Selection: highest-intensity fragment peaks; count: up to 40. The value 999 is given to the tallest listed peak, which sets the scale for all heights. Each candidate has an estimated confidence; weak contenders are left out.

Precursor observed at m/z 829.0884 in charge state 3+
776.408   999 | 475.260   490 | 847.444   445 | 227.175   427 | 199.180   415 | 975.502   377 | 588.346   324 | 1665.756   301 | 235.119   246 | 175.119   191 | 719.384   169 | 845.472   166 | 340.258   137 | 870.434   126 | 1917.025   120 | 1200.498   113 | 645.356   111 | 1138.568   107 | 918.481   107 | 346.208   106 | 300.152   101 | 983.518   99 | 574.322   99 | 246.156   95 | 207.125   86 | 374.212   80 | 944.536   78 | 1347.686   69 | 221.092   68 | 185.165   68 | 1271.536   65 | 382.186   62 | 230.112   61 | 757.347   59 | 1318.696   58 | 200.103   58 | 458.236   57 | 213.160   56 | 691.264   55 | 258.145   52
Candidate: LLIVFPHPDDEAYGAAGMITQAR [0.99]
Modified residues: none
Formula: C112H173N29O33S
Theoretical neutral mass: 2484.2471 Da
Bonds covered: 14 of 22
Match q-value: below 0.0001
Measured neutral mass: 2484.243 Da
Order not shown by the fragments: V4-H7, P8-A12
Annotation:
ion	m/z
y1	175.119
int IV-CO	185.165
a2	199.180
int QA	200.103
int PH-CO	207.125
int IV	213.160
int YG	221.092
b2	227.175
int TQ	230.112
int PH	235.119
y2	246.156
b3	340.258
y3	374.212
int FPH	382.186
y4-NH3	458.236
y4	475.260
y5	588.346
int PHPDDE	691.264
y6	719.384
y7	776.408
y8	847.444
y9	918.481
y10	975.502
y11	1138.568
b12	1347.686
y16	1665.756
Probable second peptide in the scan: AGKDQADALILATGSEVSLAVEAQK, 3+, precursor 829.11. Ions: y3 346.208, y5 574.322, y6 645.356, b8 757.347, y8 845.472, b9 870.434, y9 944.536, b10 983.518

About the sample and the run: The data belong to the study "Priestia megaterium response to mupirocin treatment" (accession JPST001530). The sample was obtained from Priestia megaterium NBRC 15308 = ATCC 14581. Recorded for this sample: strain: NBRC 15308 (ATCC 14581). The proteins underwent trypsin digestion. The instrument used was Q Exactive.